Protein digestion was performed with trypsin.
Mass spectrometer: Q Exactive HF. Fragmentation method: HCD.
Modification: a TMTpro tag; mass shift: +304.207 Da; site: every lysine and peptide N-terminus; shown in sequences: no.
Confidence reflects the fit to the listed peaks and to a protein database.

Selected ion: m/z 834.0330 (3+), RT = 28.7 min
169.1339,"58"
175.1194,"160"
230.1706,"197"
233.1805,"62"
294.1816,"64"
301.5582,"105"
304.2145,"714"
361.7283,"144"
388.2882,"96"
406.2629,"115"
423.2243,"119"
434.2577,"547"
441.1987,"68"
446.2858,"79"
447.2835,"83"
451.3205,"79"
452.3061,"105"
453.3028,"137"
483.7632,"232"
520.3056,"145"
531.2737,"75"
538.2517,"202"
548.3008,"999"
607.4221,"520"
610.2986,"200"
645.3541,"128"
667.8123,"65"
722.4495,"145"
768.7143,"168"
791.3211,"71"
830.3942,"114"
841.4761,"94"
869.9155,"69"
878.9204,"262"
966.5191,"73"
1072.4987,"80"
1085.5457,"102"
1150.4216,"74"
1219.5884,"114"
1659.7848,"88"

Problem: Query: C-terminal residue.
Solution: Arginine, written R.

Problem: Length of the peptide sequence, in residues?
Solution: It contains 15 residues.

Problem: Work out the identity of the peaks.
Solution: 175.1194 = y1; 294.1816 = int. PPV; 304.2145 = y2(2+); 361.7283 = y3(2+); 406.2629 = a1; 423.2243 = int. PPVE; 434.2577 = b1; 441.1987 = int. PVED; 483.7632 = y5(2+); 520.3056 = a2; 531.2737 = b2-NH3; 538.2517 = int. PPVED; 548.3008 = b2; 607.4221 = y2; 645.3541 = b3; 722.4495 = y3; 841.4761 = b5; 966.5191 = y5; 1085.5457 = b7

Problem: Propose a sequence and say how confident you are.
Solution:
- ENPPVEDS(+79.97)S(+79.97)DEDDKR	99%

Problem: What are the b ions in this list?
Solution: b1, b2, b3, b5 and b7.

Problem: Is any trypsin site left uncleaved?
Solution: Count: 1. Location: after K14.

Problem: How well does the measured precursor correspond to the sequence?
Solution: Theoretical m/z = 834.0306, thus error = +2.8 ppm.

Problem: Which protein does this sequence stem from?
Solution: Dolichyl-diphosphooligosaccharide--protein glycosyltransferase subunit STT3B (Stt3b, Q3TDQ1), residues 488 to 502.